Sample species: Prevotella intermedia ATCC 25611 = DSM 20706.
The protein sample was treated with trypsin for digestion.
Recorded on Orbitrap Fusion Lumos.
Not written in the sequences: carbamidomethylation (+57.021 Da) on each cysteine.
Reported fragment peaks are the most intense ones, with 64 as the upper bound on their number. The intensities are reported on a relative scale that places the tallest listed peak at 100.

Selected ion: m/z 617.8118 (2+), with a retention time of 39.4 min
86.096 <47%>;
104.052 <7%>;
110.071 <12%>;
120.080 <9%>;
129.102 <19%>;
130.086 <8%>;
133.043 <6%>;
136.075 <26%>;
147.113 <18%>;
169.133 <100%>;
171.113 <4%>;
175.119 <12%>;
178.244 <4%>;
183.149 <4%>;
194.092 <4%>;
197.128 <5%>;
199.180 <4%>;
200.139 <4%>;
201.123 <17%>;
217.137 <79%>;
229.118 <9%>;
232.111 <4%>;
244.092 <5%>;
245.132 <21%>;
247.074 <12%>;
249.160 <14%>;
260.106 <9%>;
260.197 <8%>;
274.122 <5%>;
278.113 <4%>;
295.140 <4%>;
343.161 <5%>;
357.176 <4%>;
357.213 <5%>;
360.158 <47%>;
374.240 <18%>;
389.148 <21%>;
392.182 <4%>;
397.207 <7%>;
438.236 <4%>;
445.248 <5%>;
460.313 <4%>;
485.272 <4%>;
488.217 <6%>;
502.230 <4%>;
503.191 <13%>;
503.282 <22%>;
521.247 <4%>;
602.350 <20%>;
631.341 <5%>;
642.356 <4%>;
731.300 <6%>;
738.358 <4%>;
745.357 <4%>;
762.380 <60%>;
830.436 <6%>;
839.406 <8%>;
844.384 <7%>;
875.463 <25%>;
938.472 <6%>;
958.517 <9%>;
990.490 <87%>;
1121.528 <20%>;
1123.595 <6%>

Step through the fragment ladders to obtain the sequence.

At charge 2+, a precursor m/z of 617.8118 gives a neutral mass of 1233.609 Da.

y-ion ladder, read starting at the C-terminus, from H2O plus a proton (19.018):
y1 147.113: +128.095 = K
y2 260.197: +113.084 = L/I
y3 374.240: +114.043 = N
y4 503.282: +129.042 = E
y5 602.350: +99.068 = V
y6 762.380: +160.030 = C(+57.02)
y7 875.463: +113.083 = L/I
y8 990.490: +115.027 = D
y9 1121.528: +131.038 = M
Delta (MH+ - last y): 113.09 = L/I

Series: b; read from: N-terminus; start: a proton (1.007):
b2 245.132: +244.125 = maybe F + P, or L/I + M; order not shown
b3 360.158: +115.026 = D

With a calculated mass of 1233.610 Da, LMDICVENIK is the matched peptide. Note that the steps do not separate L from I.

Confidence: very high
Annotation: imm(L/I) 86.096, imm(M) 104.052, y1-H2O 129.102, y1-NH3 130.086, imm(C(cam)) 133.043, y1 147.113, internal DI-CO 201.123, a2 217.137, internal DI 229.118, internal CV-CO 232.111, internal EN 244.092, b2 245.132, internal MD 247.074, internal CV 260.106, y2 260.197, internal IC 274.122, internal VEN 343.161, internal ENI 357.176, y3-NH3 357.213, b3 360.158, y3 374.240, internal DIC 389.148, y7²⁺ 438.236, y4-H2O 485.272, internal DICV 488.217, internal ICVE 502.230, internal CVEN 503.191, y4 503.282, y5 602.350, y6-NH3 745.357, y6 762.380, y7 875.463, y8 990.490, y9 1121.528